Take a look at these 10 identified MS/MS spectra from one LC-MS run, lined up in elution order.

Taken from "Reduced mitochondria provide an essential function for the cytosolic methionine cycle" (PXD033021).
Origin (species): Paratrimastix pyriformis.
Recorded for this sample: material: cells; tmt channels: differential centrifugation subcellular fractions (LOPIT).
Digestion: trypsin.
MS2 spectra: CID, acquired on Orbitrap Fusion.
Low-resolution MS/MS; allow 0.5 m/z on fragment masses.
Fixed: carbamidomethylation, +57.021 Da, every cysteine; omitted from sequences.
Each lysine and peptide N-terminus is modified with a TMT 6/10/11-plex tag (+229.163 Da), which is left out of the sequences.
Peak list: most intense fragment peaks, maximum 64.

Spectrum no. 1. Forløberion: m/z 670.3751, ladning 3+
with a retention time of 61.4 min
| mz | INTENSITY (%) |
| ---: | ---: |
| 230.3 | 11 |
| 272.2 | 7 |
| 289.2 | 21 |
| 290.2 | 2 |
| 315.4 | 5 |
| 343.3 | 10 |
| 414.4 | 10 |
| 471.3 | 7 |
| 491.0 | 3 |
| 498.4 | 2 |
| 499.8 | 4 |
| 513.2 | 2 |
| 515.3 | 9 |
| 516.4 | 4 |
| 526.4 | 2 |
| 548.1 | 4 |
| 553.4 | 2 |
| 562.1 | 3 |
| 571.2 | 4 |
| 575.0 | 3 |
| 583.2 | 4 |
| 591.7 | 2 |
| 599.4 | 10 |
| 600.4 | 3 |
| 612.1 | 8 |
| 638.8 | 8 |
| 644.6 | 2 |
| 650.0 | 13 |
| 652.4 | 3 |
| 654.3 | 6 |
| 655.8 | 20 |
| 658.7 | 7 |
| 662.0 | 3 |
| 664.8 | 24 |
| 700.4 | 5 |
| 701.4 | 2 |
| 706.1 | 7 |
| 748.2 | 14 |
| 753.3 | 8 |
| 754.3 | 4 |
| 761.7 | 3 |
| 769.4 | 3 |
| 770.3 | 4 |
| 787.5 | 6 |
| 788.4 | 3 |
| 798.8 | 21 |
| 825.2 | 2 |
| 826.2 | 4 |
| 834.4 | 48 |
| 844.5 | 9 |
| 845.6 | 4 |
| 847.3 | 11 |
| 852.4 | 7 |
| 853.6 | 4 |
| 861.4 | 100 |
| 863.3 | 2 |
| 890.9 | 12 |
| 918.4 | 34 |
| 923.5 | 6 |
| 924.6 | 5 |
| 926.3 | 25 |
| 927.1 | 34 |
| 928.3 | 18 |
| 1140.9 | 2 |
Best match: IAGQTSGPGAAVVRPENR 0.99
Precursor error: +0.9 ppm; Protein: Calpain-type cysteine protease ADL1 (PAPYR_1126, A0ABQ8V085); Residues: 1620-1637
Marked peaks:
272.2: y2-NH3
289.2: y2
315.4: a1
343.3: b1
414.4: b2
471.3: b3
499.8: b9++
515.3: y4
516.4: y4 M+1
599.4: b4
600.4: b4 M+1
655.8: y13++
700.4: b5
701.4: b5 M+1
706.1: y14++
748.2: b14++
769.4: b6-H2O
787.5: b6
788.4: b6 M+1
798.8: y16++
834.4: y17++
844.5: b7
845.6: b7 M+1
861.4: b16++
918.4: b17++

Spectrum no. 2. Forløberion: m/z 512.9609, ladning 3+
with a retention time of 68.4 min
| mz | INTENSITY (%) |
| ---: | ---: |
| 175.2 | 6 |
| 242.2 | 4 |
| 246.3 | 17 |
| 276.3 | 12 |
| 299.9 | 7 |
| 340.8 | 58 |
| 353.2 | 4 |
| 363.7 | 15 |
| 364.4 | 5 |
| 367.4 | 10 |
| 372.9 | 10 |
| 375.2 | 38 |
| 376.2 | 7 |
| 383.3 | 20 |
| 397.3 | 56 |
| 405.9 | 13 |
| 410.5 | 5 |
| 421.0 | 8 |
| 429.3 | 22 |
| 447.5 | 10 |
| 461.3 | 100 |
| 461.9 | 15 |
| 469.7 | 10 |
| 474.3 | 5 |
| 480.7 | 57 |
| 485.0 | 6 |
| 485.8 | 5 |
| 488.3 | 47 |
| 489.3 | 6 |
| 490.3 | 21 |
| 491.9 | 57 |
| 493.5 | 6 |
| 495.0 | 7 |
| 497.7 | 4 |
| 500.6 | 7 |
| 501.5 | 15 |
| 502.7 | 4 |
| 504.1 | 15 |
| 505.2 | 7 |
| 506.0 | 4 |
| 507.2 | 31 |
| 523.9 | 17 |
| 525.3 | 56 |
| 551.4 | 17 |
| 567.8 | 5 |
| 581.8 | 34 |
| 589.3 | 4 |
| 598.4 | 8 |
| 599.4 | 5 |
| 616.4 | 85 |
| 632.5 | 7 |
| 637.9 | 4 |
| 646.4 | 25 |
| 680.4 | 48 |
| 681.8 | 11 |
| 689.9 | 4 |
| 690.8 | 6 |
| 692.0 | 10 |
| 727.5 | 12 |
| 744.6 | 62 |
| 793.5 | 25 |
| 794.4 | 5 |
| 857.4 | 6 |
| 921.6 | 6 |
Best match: HLAEIQQIEAR 0.99
Precursor error: -0.9 ppm; Protein: Uncharacterized protein (PAPYR_629, A0ABQ8UZ27); Residues: 2153-2163
Marked peaks:
175.2: y1
246.3: y2
276.3: b3++
340.8: b4++
363.7: y6-H2O++
367.4: b1
372.9: y6++
375.2: y3
376.2: y3 M+1
397.3: b5++
429.3: y7++
461.3: b6++
488.3: y4
489.3: y4 M+1
507.2: prec-H2O+++
525.3: b7++
551.4: b3
581.8: b8++
598.4: y5-H2O
616.4: y5
646.4: b9++
680.4: b4
681.8: b10++
744.6: y6
793.5: b5
794.4: b5 M+1
857.4: y7
921.6: b6

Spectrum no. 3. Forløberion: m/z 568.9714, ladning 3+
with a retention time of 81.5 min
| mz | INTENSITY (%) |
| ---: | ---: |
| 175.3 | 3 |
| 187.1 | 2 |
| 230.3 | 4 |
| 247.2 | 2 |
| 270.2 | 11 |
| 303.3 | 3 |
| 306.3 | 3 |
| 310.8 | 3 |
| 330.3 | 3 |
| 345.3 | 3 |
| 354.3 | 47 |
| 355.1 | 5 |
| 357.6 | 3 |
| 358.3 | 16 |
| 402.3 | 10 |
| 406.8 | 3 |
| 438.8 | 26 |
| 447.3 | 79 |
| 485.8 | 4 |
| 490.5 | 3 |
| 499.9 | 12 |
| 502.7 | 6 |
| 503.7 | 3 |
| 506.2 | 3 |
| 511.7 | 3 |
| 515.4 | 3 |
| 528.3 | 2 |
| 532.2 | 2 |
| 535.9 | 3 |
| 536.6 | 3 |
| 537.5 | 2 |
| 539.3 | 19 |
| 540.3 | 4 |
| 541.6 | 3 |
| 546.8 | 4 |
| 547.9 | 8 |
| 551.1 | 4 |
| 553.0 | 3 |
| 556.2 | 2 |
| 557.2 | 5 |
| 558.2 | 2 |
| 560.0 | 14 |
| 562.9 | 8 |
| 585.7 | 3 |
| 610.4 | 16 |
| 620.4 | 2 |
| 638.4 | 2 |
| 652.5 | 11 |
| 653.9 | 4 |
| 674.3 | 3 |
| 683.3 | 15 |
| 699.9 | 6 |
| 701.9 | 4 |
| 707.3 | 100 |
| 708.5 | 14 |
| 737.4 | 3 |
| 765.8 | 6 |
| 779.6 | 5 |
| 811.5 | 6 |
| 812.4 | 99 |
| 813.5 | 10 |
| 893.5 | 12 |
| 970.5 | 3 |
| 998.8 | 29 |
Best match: QPDLEWPAHVQR 0.99
Precursor error: -1.3 ppm; Protein: E3 ubiquitin-protein ligase (PAPYR_5673, A0ABQ8UGX6); Residues: 319-330
Marked peaks:
175.3: y1
270.2: y4++
303.3: y2
330.3: a1
354.3: y6++
358.3: b1
402.3: y3
447.3: y7++
499.9: b6++
539.3: y4
540.3: y4 M+1
610.4: y5
652.5: b9++
683.3: b4
701.9: b10++
707.3: y6
708.5: y6 M+1
812.4: b5
813.5: b5 M+1
893.5: y7
998.8: b6

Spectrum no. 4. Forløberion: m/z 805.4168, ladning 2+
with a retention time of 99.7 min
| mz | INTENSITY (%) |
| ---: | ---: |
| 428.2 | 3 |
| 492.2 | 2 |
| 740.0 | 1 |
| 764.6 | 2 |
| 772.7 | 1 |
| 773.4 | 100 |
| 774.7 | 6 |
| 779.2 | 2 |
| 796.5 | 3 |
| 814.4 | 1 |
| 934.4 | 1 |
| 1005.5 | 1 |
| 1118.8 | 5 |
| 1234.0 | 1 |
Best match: M(ox)DLAGAMNLSVSR 0.90
Precursor error: +1.5 ppm; Protein: Uncharacterized protein (PAPYR_2234, A0ABQ8URQ0); Residues: 253-265
Marked peaks:
492.2: b2
796.5: prec-H2O++
934.4: y9
1005.5: y10
1118.8: y11

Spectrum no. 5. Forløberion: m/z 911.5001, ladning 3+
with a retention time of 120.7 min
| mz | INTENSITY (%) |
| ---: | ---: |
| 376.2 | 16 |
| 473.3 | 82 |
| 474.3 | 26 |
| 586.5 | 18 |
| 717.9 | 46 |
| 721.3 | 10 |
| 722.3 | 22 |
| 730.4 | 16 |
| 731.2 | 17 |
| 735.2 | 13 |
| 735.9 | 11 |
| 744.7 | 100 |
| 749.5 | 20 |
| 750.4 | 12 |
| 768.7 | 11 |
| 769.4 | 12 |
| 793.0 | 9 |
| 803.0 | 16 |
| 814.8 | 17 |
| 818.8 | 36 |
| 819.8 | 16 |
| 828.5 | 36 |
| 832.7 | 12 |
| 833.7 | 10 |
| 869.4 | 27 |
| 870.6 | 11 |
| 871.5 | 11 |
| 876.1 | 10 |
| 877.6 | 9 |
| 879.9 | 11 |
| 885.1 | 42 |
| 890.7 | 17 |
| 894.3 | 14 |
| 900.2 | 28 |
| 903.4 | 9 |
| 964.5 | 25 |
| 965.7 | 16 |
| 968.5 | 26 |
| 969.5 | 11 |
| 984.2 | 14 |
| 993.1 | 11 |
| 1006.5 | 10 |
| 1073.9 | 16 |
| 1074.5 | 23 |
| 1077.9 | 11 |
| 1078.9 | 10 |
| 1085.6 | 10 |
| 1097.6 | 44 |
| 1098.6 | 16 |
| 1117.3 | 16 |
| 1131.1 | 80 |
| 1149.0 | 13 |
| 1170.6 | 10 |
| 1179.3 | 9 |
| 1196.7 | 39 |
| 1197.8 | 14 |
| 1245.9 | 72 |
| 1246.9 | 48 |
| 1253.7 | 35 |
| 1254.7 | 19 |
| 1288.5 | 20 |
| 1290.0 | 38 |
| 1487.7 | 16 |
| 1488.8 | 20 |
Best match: GGYTNFVEVGPHPALSQYLPK 0.99
Precursor error: +1.7 ppm; Protein: 6-deoxyerythronolide-B synthase EryA1 (PAPYR_2110, A0ABQ8UUU9); Residues: 1657-1677
Marked peaks:
376.2: y1
473.3: y2
474.3: y2 M+1
586.5: y3
722.3: b5
744.7: b12++
749.5: y4
750.4: y4 M+1
793.0: b13++
818.8: y13++
828.5: b14++
869.4: b6
870.6: b6 M+1
876.1: b15-H2O++
877.6: y5
885.1: b15++
964.5: y6
965.7: y6 M+1
968.5: b7
969.5: b7 M+1
1074.5: b18++
1097.6: b8
1098.6: b8 M+1
1179.3: b20++
1196.7: b9
1197.8: b9 M+1
1245.9: y9
1246.9: y9 M+1
1253.7: b10
1254.7: b10 M+1
1487.7: b12

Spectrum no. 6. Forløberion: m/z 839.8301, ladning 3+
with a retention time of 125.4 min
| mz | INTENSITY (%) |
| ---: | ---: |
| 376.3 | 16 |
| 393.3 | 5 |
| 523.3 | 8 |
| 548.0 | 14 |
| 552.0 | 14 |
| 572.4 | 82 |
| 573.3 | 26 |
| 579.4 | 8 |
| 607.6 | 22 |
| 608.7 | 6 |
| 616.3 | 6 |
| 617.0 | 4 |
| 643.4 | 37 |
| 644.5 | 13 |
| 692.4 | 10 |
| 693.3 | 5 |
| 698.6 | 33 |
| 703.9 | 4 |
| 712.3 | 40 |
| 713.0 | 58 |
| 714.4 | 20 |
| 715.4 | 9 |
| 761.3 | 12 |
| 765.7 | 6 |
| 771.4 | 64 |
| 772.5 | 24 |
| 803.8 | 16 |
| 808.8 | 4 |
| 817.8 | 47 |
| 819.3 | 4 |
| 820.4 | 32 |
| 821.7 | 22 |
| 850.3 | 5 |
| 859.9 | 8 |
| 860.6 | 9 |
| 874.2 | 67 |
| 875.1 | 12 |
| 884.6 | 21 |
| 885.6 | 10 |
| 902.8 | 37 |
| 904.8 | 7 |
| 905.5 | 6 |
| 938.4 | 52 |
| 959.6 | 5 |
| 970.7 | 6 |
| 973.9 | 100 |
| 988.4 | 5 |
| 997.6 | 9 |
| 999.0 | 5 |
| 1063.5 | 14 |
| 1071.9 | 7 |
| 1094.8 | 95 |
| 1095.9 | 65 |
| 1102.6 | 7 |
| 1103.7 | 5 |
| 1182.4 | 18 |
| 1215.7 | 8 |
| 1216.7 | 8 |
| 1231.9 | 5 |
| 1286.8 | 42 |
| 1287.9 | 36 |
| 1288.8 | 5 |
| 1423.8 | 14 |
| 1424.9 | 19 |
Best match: YWIQPAGGLAHPLLGAAPVK 0.99
Precursor error: +0.5 ppm; Protein: Narbonolide/10-deoxymethynolide synthase PikA1 (PAPYR_8948, A0ABQ8U9J5); Residues: 10192-10211
Marked peaks:
376.3: y1
393.3: b1
523.3: b7++
548.0: y9++
552.0: b8++
572.4: y3
573.3: y3 M+1
579.4: b2
616.3: y10++
643.4: y4
644.5: y4 M+1
692.4: b3
693.3: b3 M+1
712.3: b11++
714.4: y5
715.4: y5 M+1
761.3: b12++
765.7: y14++
771.4: y6
772.5: y6 M+1
817.8: b13++
820.4: b4
874.2: b14++
884.6: y7
885.6: y7 M+1
902.8: b15++
938.4: b16++
973.9: b17++
988.4: b6
997.6: y8
1071.9: b19++
1094.8: y9
1095.9: y9 M+1
1102.6: b8
1103.7: b8 M+1
1215.7: b9
1216.7: b9 M+1
1231.9: y10
1286.8: b10
1287.9: b10 M+1
1423.8: b11

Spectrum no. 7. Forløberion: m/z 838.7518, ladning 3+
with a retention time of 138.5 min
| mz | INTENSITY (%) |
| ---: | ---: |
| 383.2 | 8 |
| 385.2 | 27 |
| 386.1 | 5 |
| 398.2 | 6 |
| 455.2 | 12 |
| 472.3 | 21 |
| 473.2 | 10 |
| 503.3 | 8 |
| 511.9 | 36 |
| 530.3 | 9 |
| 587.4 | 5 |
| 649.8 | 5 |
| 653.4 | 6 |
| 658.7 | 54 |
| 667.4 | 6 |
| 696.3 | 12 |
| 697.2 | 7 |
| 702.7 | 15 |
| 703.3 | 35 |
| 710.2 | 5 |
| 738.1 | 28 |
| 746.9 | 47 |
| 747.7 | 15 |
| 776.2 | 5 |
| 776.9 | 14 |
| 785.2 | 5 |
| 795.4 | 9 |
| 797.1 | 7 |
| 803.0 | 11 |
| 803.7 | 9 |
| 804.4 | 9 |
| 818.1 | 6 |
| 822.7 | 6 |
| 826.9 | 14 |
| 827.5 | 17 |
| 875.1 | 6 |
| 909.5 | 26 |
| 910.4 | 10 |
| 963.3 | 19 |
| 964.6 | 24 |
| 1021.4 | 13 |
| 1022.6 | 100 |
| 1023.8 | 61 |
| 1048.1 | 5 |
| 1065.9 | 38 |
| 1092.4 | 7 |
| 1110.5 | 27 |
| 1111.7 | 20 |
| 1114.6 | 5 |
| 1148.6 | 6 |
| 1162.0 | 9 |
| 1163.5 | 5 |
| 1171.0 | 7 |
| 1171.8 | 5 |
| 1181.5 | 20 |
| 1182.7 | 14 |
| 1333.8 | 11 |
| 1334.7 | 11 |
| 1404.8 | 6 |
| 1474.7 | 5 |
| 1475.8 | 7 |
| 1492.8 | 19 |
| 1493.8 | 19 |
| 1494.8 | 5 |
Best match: ESSYVNIPTIAFCDTDSPLR 0.99
Precursor error: +1.0 ppm; Protein: Small ribosomal subunit protein uS2 (PAPYR_6278, A0ABQ8UFG5); Residues: 447-466
Marked peaks:
385.2: y3
386.1: y3 M+1
455.2: y4-NH3 or b6++
472.3: y4
511.9: b7++
587.4: y5
658.7: b10-H2O++
667.4: b10++
696.3: b4
697.2: b4 M+1
703.3: b11++
738.1: y13-H2O++
746.9: y13++
776.9: b12++
795.4: b5
803.7: y14++
909.5: b6
910.4: b6 M+1
963.3: y8
964.6: b15++
1022.6: b7
1023.8: b7 M+1
1065.9: b17++
1092.4: y9-H2O
1110.5: y9
1111.7: y9 M+1
1163.5: y10-H2O
1181.5: y10
1182.7: y10 M+1
1333.8: b10
1334.7: b10 M+1
1404.8: b11
1474.7: y13-H2O
1475.8: y13-NH3
1492.8: y13
1493.8: y13 M+1

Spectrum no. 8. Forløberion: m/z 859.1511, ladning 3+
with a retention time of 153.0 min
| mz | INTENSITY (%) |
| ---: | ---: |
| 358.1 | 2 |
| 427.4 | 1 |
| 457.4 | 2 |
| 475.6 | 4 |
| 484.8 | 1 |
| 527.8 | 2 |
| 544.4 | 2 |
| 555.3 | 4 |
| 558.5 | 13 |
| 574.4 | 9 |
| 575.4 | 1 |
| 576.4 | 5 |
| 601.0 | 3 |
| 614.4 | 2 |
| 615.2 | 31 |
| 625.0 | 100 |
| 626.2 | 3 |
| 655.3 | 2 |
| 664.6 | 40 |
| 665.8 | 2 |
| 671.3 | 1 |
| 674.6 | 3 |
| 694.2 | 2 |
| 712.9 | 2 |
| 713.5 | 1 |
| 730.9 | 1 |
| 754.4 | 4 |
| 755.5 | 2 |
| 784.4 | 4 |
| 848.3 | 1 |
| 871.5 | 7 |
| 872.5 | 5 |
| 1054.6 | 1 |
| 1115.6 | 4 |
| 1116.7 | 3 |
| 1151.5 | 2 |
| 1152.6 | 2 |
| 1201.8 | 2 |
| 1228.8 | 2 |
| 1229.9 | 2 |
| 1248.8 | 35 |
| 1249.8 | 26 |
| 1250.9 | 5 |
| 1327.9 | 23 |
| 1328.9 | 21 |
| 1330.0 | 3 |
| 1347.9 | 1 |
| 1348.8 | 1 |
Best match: SGSLPLSPFIVPPPASEDPIAVR 0.90
Precursor error: +2.1 ppm; Protein: Uncharacterized protein (PAPYR_10654, A0ABQ8U5H4); Residues: 599-621
Marked peaks:
527.8: y10++
555.3: y5
558.5: b9++
574.4: b4
575.4: b4 M+1
576.4: y11++
615.2: b10++
625.0: y12++
664.6: b11++
674.6: y13++
712.9: b12++
784.4: b6
871.5: b7
872.5: b7 M+1
1115.6: b9
1116.7: b9 M+1
1228.8: b10
1248.8: y12
1249.8: y12 M+1
1327.9: b11
1328.9: b11 M+1

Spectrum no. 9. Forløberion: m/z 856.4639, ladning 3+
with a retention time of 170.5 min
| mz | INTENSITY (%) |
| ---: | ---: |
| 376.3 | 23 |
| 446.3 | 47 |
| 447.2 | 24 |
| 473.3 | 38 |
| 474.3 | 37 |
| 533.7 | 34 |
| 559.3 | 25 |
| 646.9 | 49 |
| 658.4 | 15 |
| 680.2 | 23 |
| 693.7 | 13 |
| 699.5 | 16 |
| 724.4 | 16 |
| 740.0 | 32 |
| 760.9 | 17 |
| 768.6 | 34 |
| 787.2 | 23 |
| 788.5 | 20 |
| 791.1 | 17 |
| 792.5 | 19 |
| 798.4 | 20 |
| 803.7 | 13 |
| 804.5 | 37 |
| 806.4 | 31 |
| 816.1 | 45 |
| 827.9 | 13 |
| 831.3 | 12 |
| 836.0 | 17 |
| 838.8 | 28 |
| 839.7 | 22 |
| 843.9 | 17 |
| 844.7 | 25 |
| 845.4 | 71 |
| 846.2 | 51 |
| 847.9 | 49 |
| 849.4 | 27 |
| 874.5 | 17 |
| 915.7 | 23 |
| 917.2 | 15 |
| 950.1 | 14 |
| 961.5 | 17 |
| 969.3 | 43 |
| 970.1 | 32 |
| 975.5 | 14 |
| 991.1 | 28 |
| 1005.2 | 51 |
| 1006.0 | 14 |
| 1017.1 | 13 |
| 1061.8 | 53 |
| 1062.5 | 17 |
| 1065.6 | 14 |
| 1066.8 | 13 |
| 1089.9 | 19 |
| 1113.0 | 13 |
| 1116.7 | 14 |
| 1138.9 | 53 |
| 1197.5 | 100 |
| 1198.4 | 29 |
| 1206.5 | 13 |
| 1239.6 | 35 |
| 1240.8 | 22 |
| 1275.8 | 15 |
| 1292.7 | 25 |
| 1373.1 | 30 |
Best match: SEVNFYPLIWGASSEVITAVR 0.99
Precursor error: +2.5 ppm; Protein: Uncharacterized protein (PAPYR_11232, A0ABQ8U4A2); Residues: 474-494
Marked peaks:
446.3: y4
559.3: y5
658.4: y6
740.0: b10++
768.6: b11++
788.5: b5-H2O
806.4: b5
838.8: b13-H2O++
847.9: b13++
874.5: y8
961.5: y9
969.3: b6
1005.2: b16++
1061.8: y19++ or b17++
1138.9: b19-H2O++
1197.5: b20++
1275.8: y12
1292.7: b9

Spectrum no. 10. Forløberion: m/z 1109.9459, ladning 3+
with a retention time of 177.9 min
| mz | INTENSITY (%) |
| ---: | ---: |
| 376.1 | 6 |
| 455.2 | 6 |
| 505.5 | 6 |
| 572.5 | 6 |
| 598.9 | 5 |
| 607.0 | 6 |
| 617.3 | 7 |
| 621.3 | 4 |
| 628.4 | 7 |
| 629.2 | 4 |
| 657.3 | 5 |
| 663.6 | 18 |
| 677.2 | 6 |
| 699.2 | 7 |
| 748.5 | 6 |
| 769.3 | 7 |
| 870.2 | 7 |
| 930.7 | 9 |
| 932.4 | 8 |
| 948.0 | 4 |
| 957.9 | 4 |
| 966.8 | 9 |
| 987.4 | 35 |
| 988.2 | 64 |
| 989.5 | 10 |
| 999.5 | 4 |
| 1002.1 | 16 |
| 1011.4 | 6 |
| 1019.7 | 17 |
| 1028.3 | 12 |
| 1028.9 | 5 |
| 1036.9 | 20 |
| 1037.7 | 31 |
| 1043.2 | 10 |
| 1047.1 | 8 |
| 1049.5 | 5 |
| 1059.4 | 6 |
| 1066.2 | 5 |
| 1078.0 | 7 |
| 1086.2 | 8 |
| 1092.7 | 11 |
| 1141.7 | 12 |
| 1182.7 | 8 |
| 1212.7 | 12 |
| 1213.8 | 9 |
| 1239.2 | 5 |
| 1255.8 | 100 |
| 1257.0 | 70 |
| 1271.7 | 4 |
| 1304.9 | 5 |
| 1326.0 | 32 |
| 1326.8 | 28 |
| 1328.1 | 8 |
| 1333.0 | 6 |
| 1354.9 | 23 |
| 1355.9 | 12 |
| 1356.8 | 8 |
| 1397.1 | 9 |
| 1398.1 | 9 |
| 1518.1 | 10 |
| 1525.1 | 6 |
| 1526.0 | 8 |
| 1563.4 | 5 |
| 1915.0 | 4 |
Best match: GQQLLTEAAALAQGDNYVPEVEALLQK 0.99
Precursor error: +0.9 ppm; Protein: Tetratricopeptide repeat protein 5 (PAPYR_3771, A0ABQ8URR5); Residues: 37-63
Marked peaks:
663.6: b11++
930.7: y6
966.8: y15++
987.4: b17++
999.5: b7
1002.1: y16++
1028.3: b18-H2O++
1141.7: b9
1212.7: b10
1213.8: b10 M+1
1255.8: y9
1257.0: y9 M+1
1326.0: b11
1326.8: b11 M+1
1354.9: y10
1355.9: y10 M+1
1518.1: y11
1525.1: b13